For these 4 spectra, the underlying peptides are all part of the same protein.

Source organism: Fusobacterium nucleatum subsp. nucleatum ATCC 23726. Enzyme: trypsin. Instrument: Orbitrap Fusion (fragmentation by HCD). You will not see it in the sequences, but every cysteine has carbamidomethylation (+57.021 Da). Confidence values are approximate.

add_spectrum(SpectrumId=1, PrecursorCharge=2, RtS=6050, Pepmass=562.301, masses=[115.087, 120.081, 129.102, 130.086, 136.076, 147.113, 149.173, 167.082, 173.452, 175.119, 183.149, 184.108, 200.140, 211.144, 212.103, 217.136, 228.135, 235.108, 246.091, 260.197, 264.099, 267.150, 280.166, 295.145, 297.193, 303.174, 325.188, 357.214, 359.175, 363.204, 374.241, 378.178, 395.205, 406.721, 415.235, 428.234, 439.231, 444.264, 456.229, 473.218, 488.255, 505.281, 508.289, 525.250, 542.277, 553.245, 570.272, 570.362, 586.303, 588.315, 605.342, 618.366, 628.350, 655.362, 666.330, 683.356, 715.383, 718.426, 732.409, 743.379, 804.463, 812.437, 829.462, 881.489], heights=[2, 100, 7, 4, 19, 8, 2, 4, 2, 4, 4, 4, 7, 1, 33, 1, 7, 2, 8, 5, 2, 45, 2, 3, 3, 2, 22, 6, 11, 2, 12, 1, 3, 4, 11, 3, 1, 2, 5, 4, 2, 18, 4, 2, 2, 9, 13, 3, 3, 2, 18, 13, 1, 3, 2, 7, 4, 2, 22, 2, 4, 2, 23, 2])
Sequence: FFPNIMNIK (almost certain)
Assigned peaks: imm F (120.081), a2 (267.150), PN internal (212.103), y7 (829.462), PNI internal (325.188), y6 (732.409), y4 (505.281), y5 (618.366), PNIMN internal (570.272), y3 (374.241), NIM internal (359.175), y7 2+ (415.235), y1 (147.113), MN internal (246.091), y1-H2O (129.102), PNIMNI internal (683.356), NI internal (228.135), NI-CO internal (200.140), y3-NH3 (357.214), PNIM internal (456.229), y2 (260.197), y1-NH3 (130.086), NIMN internal (473.218), y7-NH3 2+ (406.721), y6-NH3 (715.383), PN-CO internal (184.108), b2 (295.145), y7-NH3 (812.437), y4-NH3 (488.255)
Likely interfering peptide: KLASGIYAYLPLGYR, 3+, precursor 562.32. Ions: y1 (175.119), y3 (395.205), y4 (508.289), b6 (570.362), y5 (605.342), y6 (718.426), b8 (804.463), y7 (881.489)

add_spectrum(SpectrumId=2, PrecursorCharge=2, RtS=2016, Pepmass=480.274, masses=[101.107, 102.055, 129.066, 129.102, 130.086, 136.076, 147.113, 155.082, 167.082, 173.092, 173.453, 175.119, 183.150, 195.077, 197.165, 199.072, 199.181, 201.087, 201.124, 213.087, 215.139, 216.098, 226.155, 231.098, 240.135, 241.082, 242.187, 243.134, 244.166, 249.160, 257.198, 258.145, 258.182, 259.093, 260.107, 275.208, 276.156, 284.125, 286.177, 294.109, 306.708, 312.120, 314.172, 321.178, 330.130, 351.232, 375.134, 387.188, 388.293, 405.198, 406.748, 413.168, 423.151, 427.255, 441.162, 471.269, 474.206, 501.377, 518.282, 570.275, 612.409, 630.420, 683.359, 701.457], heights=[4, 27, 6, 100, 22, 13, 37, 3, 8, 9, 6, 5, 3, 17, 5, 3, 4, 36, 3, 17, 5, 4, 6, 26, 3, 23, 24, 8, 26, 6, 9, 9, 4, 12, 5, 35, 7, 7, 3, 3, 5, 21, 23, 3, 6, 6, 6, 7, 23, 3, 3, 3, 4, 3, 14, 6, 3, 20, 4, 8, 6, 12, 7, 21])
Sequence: EEAEILKK (almost certain)
Assigned peaks: y1-H2O (129.102), y1 (147.113), EA internal (201.087), y2 (275.208), a1 (102.055), a2 (231.098), LK internal (242.187), b2-H2O (241.082), AEI internal (314.172), y3 (388.293), y1-NH3 (130.086), b3-H2O (312.120), y6 (701.457), y4 (501.377), b4-H2O (441.162), y5 (630.420), b2 (259.093), y2-H2O (257.198), EA-CO internal (173.092), EI internal (243.134), y5-H2O (612.409), b3 (330.130), parent-H2O 2+ (471.269), y6 2+ (351.232), EI-CO internal (215.139), y5-H2O 2+ (306.708), imm K (101.107), y2-NH3 (258.182), y7-H2O 2+ (406.748), AEIL internal (427.255)

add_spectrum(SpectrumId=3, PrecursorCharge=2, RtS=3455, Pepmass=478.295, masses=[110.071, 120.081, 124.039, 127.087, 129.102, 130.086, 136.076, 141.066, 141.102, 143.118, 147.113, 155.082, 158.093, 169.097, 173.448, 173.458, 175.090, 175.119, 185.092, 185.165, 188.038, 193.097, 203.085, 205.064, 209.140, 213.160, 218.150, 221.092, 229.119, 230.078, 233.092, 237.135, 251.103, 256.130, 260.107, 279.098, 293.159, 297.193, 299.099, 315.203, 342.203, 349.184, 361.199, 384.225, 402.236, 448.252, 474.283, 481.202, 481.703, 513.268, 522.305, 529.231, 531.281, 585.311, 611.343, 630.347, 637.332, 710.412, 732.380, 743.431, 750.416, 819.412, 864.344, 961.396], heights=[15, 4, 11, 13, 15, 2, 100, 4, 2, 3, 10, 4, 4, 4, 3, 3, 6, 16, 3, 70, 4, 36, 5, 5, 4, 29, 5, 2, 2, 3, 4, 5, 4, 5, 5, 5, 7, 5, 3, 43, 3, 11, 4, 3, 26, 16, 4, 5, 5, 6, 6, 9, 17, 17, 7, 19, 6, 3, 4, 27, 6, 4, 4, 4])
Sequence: LVIVESPAK (almost certain)
Assigned peaks: a2 (185.165), y3 (315.203), b2 (213.160), y7 (743.431), y4 (402.236), y6 (630.347), y5 (531.281), y1-H2O (129.102), y1 (147.113), y5-H2O (513.268), y2 (218.150), y3-H2O (297.193), SPA internal (256.130), IVE internal (342.203), y4-H2O (384.225), y1-NH3 (130.086)

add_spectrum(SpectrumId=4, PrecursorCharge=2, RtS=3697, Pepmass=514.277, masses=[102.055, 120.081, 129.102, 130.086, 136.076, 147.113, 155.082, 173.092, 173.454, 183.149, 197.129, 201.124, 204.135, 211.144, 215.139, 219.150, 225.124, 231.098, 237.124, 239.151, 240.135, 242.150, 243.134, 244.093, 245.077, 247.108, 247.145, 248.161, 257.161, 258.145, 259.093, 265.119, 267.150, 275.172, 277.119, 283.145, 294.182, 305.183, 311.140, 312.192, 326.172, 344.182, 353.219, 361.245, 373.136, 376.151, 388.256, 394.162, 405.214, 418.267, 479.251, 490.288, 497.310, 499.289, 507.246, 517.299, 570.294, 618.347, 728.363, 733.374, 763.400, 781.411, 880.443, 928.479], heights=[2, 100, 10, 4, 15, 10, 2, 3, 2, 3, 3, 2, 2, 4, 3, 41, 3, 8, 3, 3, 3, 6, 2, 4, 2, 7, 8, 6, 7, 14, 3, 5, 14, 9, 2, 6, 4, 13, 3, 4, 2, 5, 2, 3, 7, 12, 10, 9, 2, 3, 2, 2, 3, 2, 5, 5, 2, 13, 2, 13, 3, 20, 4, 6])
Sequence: VFYTELQK (almost certain)
Assigned peaks: imm F (120.081), a2 (219.150), y6 (781.411), imm Y (136.076), y2-NH3 (258.145), y5 (618.347), YTE-H2O internal (376.151), y3 (388.256), y1-H2O (129.102), y1 (147.113), YTE internal (394.162), y2 (275.172), b2 (247.145), TE internal (231.098), y2-H2O (257.161), YT-H2O internal (247.108), y7 (928.479), LQ internal (242.150), FY-CO internal (283.145), TEL internal (344.182), y4 (517.299), YT internal (265.119), YTEL internal (507.246), y1-NH3 (130.086), EL-H2O internal (225.124), EL-CO internal (215.139), y6-H2O (763.400), FY internal (311.140), YT-CO internal (237.124), y4-H2O (499.289), TEL-H2O internal (326.172), EL internal (243.134), imm E (102.055)

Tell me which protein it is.
DNA topoisomerase 1 (topA, D5RCN1).

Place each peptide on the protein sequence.
LVIVESPAK (13-21), FFPNIMNIK (517-525), VFYTELQK (550-557), EEAEILKK (710-717).

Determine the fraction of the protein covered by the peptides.
34 of 756 amino acid residues (4%).